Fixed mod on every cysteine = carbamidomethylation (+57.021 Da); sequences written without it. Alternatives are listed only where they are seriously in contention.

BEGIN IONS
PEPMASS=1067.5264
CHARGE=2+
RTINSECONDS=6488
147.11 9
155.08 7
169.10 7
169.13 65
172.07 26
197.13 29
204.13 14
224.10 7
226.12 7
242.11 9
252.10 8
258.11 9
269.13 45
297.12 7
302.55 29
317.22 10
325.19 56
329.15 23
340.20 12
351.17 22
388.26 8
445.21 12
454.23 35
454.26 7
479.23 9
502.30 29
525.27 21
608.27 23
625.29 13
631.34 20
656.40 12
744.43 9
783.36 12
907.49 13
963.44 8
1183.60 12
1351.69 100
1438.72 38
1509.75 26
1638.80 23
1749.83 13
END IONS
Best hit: GNPVQEASPAFEYLENALGK [0.99]
Mods: none | Molecular formula: C95H144N24O32 | Calculated monoisotopic mass: 2133.0378 Da | Explained intensity: 88% | Cleavages seen: 15 of 19 | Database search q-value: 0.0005 | Source protein: glutathione transferase (KK1_041114, A0A151R558) | Location: 166-185 | Observed mass: 2133.038 Da | Order not shown by the fragments: G1-N2, V4-Q5, P9-A10, F11-E12
Assignments: 147.11 is y1+, 204.13 is y2+, 317.22 is y3+, 388.26 is y4+, 502.30 is y5+, 631.34 is y6+, 744.43 is y7+, 907.49 is y8+, 1183.60 is y10+, 1351.69 is y12+, 1438.72 is y13+, 1509.75 is y14+, 1638.80 is y15+, 172.07 is b2+, 269.13 is b3+, 625.29 is b6+, 783.36 is b8+, 1749.83 is y16-NH3+, 252.10 is b3-NH3+, 351.17 is b4-NH3+, 479.23 is b5-NH3+, 608.27 is b6-NH3+, 169.10 is internal PA, 169.13 is internal PV-CO, 197.13 is internal PV, 258.11 is internal QE, 325.19 is internal PVQ, 329.15 is internal QEA, 445.21 is internal PAFE, 454.23 is internal PVQE, 525.27 is internal PVQEA

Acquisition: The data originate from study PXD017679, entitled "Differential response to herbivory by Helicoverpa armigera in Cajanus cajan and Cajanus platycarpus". This one is from Cajanus cajan. Conditions of this sample: material: leaf. The digesting enzyme was trypsin. The peptides were measured on Q Exactive HF.